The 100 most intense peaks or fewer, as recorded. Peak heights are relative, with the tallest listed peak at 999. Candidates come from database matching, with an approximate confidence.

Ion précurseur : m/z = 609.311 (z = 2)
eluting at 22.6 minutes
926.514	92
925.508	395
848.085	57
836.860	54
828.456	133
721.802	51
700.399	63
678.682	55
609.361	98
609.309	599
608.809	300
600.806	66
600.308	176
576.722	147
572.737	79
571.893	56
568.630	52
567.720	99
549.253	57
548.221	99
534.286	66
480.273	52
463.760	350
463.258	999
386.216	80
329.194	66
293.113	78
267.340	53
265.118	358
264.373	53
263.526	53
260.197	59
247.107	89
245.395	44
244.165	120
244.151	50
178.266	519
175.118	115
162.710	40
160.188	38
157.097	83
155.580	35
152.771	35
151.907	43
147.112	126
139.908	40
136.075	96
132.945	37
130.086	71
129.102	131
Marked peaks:
147.112: y1 +K
260.197: y2 +I
700.399: y6
828.456: y8 +GA
925.508: y9 +P
463.258: y9(2+)
293.113: b2 +EY
129.102: y1-18
130.086: y1-17
265.118: a2
600.308: prec-18(2+)
609.309: prec(2+)
136.075: imm. Y
463.760: y9(2+) iso1
600.806: prec-18(2+) iso1
926.514: y9 iso1
Matches:
1) EYPGAHTTTIK (0.99)
Mods: none | Monoisotopic mass: 1216.6088 Da | Share of listed intensity explained: 57% | Neutral mass: 1216.607 Da

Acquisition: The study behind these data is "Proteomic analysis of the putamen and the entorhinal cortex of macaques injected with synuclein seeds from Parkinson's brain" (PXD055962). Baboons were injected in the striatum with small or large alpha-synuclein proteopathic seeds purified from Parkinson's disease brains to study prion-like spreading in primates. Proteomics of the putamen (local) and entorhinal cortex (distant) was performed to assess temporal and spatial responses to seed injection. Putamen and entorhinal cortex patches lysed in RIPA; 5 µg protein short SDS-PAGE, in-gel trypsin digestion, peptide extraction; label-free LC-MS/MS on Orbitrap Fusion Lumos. The sample: organism: Papio (baboon). The digesting enzyme was trypsin. MS instrument: Orbitrap Fusion Lumos | fragmentation: HCD.